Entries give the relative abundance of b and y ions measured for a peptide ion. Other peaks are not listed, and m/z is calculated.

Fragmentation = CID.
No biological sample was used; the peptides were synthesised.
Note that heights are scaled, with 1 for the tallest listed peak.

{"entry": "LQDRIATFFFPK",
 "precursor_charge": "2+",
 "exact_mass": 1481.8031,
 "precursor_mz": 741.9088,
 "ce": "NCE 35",
 "MZ": [242.150,244.166,357.177,391.234,393.713,399.727,429.231,473.261,513.278,538.302,546.795,563.824,620.330,621.338,626.362,668.856,685.367,685.371,697.399,786.419,798.447,857.456,945.515,970.540,1092.584,1126.641,1239.652,1241.668,1336.705,1369.726],
 "relInt": [0.01,0.25,0.01,0.11,0.01,0.01,0.01,0.01,0.04,0.08,0.02,0.16,0.01,0.02,0.02,0.02,0.06,0.06,0.05,0.04,0.05,0.04,0.15,0.03,0.34,0.01,1.00,0.04,0.01,0.01],
 "annotation": ["b2","y2","b3","y3","y6(2+)","b7(2+)","y7(2+)","b8(2+)","b4","y4","b9(2+)","y9(2+)","b10(2+)","y10(2+)","b5","b11(2+)","y11(2+)","y5","b6","y6","b7","y7","b8","y8","b9","y9","b10","y10","b11","y11"]}

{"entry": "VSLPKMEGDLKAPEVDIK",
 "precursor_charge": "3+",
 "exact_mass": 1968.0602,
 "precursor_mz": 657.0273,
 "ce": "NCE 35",
 "MZ": [187.108,260.197,263.173,300.192,302.171,375.224,386.216,393.215,397.245,450.263,474.292,479.239,506.806,525.340,535.781,564.319,592.830,599.829,603.335,635.347,657.351,700.388,722.871,748.395,771.425,785.423,786.919,835.445,842.444,855.443,891.987,899.520,911.985,935.503,957.471,1012.604,1070.555,1127.631,1184.652,1198.650,1269.687,1313.695,1366.740,1444.735],
 "relInt": [0.01,0.21,0.01,0.02,0.01,0.02,0.02,0.04,0.03,0.06,0.05,0.02,0.42,0.06,0.03,0.05,0.16,0.09,0.07,0.31,0.01,0.33,0.08,0.12,0.56,0.14,0.10,0.52,0.32,1.00,0.07,0.12,0.09,0.08,0.33,0.04,0.10,0.01,0.03,0.04,0.02,0.01,0.01,0.01],
 "annotation": ["b2","y2","b5(2+)","b3","y5(2+)","y3","y7(2+)","b7(2+)","b4","y8(2+)","y4","b9(2+)","y9(2+)","b5","b10(2+)","y10(2+)","y11(2+)","b11(2+)","y5","b12(2+)","y12(2+)","y6","y13(2+)","b14(2+)","y7","b7","y14(2+)","y15(2+)","b8","b16(2+)","y16(2+)","y8","b17(2+)","y17(2+)","b9","y9","b10","y10","y11","b11","b12","y12","b13","y13"]}

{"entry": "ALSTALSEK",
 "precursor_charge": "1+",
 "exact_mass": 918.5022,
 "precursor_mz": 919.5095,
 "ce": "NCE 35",
 "MZ": [272.160,276.155,363.187,373.208,444.245,476.271,547.309,557.329,644.361,648.356,735.388,773.404,848.472],
 "relInt": [0.03,0.05,0.74,0.09,0.36,0.74,0.55,0.38,0.18,0.62,1.00,0.21,0.06],
 "annotation": ["b3","y2","y3","b4","b5","y4","y5","b6","b7","y6","y7","b8","y8"]}

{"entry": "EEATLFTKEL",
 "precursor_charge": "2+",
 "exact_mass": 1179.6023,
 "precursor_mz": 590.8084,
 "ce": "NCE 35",
 "MZ": [259.092,261.145,319.181,330.130,375.723,389.239,426.247,431.177,461.766,490.287,525.261,526.287,544.261,637.356,691.330,750.440,792.377,851.487,920.472,922.524,1049.515,1051.567],
 "relInt": [0.07,0.12,0.01,0.06,0.01,0.28,0.12,0.04,0.04,0.60,0.90,0.79,0.19,1.00,0.13,0.24,0.06,0.14,0.21,0.15,0.29,0.04],
 "annotation": ["b2","y2","y5(2+)","b3","y6(2+)","y3","y7(2+)","b4","y8(2+)","y4","b9(2+)","y9(2+)","b5","y5","b6","y6","b7","y7","b8","y8","b9","y9"]}

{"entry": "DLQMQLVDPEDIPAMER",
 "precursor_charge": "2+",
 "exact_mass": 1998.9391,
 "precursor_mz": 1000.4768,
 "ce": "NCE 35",
 "MZ": [304.162,357.177,435.202,488.217,506.239,529.253,586.766,603.292,616.276,636.300,692.842,716.376,729.360,756.872,822.392,828.428,831.403,886.421,942.963,943.455,960.445,1040.508,1057.498,1169.551,1172.525,1271.594,1284.578,1384.678,1397.662,1494.714,1512.736,1565.752,1643.777,1696.792,1825.835],
 "relInt": [0.01,0.01,0.03,0.03,0.01,0.01,0.02,0.96,0.04,0.01,0.01,0.10,0.25,0.01,0.02,0.58,0.05,0.03,0.01,0.32,0.03,0.01,0.76,0.05,1.00,0.30,0.06,0.13,0.92,0.01,0.04,0.03,0.03,0.06,0.04],
 "annotation": ["y2","b3","y3","b4","y4","y9(2+)","y10(2+)","y5","b5","y11(2+)","y12(2+)","y6","b6","y13(2+)","y14(2+)","b7","y7","y15(2+)","y16(2+)","b8","y8","b9","y9","b10","y10","y11","b11","y12","b12","b13","y13","b14","y14","b15","b16"]}

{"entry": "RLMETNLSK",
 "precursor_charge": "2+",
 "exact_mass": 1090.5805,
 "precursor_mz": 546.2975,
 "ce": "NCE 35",
 "MZ": [231.140,234.145,265.641,270.192,316.165,346.185,347.229,373.187,401.233,429.729,461.272,468.247,473.245,530.276,562.320,631.323,691.362,745.366,822.403,858.450,935.487,945.482],
 "relInt": [0.02,0.37,0.01,0.06,0.02,0.01,0.12,0.05,0.13,0.10,0.05,0.06,0.26,0.46,0.27,0.17,0.07,0.72,0.06,0.89,0.13,1.00],
 "annotation": ["y4(2+)","y2","b4(2+)","b2","b5(2+)","y6(2+)","y3","b6(2+)","b3","b7(2+)","y4","y8(2+)","b8(2+)","b4","y5","b5","y6","b6","y7","b7","y8","b8"]}